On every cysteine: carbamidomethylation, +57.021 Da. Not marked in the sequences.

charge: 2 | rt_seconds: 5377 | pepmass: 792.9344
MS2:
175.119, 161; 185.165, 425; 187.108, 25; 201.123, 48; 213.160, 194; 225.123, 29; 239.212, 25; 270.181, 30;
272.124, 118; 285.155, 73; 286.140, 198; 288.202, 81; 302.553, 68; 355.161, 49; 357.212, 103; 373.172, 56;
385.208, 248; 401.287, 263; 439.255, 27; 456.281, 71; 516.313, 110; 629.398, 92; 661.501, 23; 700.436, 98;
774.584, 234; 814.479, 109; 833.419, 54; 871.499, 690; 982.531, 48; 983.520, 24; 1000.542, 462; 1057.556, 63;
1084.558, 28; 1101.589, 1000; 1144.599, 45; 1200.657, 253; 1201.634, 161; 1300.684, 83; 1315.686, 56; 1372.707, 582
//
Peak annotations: y1 = 175.119, a2 = 185.165, int(VT) = 201.123, b2 = 213.160, b3 = 270.181, int(GDV) = 272.124, int(LGD) = 286.140, y2 = 288.202, a4 = 357.212, int(GDVT) = 373.172, b4 = 385.208, y3 = 401.287, y4 = 516.313, y5 = 629.398, y6 = 700.436, y7 = 814.479, y8 = 871.499, y9-18 = 982.531, y9-17 = 983.520, y9 = 1000.542, y10-17 = 1084.558, y10 = 1101.589, y11 = 1200.657, y12 = 1315.686, y13 = 1372.707
Call: VLGDVTEGNALDILR, high
PTMs: none
Molecular formula: C68H117N19O24
Calculated mass: 1583.8519 Da
Cleavages seen: 13 of 14
Species: Cajanus cajan
Precursor neutral mass: 1583.854 Da

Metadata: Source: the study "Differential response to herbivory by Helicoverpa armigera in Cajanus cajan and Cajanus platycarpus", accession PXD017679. This one is from Cajanus cajan. Sample details: material: leaf. Enzymatic digestion was performed using trypsin. These spectra were measured on Q Exactive HF.